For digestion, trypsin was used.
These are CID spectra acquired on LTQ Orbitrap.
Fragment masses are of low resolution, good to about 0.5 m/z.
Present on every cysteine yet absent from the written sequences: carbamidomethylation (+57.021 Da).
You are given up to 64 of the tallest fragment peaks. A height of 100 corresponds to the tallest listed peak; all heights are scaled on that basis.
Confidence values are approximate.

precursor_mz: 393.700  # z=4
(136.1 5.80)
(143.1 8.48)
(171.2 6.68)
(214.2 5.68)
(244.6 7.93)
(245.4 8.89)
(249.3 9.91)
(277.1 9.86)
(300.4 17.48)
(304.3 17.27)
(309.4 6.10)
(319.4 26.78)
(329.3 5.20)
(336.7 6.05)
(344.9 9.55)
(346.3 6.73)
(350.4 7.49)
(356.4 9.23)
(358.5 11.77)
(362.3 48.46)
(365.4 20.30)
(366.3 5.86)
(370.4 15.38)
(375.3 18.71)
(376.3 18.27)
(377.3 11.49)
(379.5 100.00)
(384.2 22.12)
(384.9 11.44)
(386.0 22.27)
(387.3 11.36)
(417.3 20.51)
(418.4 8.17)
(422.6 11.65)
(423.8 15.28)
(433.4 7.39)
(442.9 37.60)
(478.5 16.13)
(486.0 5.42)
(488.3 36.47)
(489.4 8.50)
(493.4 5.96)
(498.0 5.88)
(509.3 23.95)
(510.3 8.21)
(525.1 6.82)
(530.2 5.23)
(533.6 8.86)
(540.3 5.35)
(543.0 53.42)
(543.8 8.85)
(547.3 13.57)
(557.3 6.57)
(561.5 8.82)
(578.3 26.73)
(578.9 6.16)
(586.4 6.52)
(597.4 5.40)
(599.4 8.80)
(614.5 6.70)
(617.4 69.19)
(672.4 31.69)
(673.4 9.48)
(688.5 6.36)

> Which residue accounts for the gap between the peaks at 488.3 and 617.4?
The difference is 129.1, which corresponds to glutamate (E), residue mass 129.0.

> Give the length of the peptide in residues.
15 residues in total.

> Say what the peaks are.
y2 304.3, y3 417.3, y4 488.3, y5 617.4, y5^2 309.4, y6 688.5, y6^2 344.9, y9^2 540.3, b2 171.2, b4 365.4, b6 493.4, b9^2 442.9, b10^2 478.5, b11^2 543.0, b12^2 578.3, y5-H2O 599.4, imm Y 136.1, b4 isotope 366.3, y3 isotope 418.4, y4 isotope 489.4

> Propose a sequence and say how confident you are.
IGGHGAEYVAEALER, 99%

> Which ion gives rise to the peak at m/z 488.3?
The peak at m/z 488.3 is assigned to y4, which represents the last 4 residues (ALER), charge 1+.

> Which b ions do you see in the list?
b2, b4, b6, b9, b10, b11 and b12.

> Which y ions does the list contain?
y2, y3, y4, y5, y6 and y9.